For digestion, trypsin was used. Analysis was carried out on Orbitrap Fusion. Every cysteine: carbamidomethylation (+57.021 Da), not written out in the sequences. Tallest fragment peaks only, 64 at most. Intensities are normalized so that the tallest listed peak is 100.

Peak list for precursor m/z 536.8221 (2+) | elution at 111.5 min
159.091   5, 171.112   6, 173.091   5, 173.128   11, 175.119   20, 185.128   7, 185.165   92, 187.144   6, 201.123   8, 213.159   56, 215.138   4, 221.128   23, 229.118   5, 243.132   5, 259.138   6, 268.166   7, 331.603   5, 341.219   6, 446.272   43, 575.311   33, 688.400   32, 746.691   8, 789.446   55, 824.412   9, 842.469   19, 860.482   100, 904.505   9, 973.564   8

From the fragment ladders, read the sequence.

The precursor sits at m/z 536.8221 with charge 2+, so the neutral mass is 1071.630 Da.

Here is the y series, read from the C-terminus and starting from water plus a proton (19.018):
y1 175.119: +156.101 = R
y 446.272: +271.153 = a gap of unknown composition
y 575.311: +129.039 = E
y 688.400: +113.089 = L/I
y 789.446: +101.046 = T
y 860.482: +71.036 = A
y 973.564: +113.082 = L/I
Going from the last y ion to the whole peptide (MH+): 99.07 = V

Sequence with mass gaps: VLATLE[gap 271.153]R. Each L may be isoleucine.

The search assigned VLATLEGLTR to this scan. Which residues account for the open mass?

271.153: GLT, 271.153 by calculation
The peptide's calculated mass is 1071.629 Da.

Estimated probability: 0.99
Peaks accounted for: 175.119 y1+, 446.272 y4+, 575.311 y5+, 688.400 y6+, 789.446 y7+, 860.482 y8+, 973.564 y9+, 213.159 b2+, 259.138 y2-NH3+, 842.469 y8-H2O+, 185.165 a2+, 171.112 int. GL, 173.091 int. AT, 185.128 int. LA, 187.144 int. TL-CO, 215.138 int. TL, 243.132 int. LE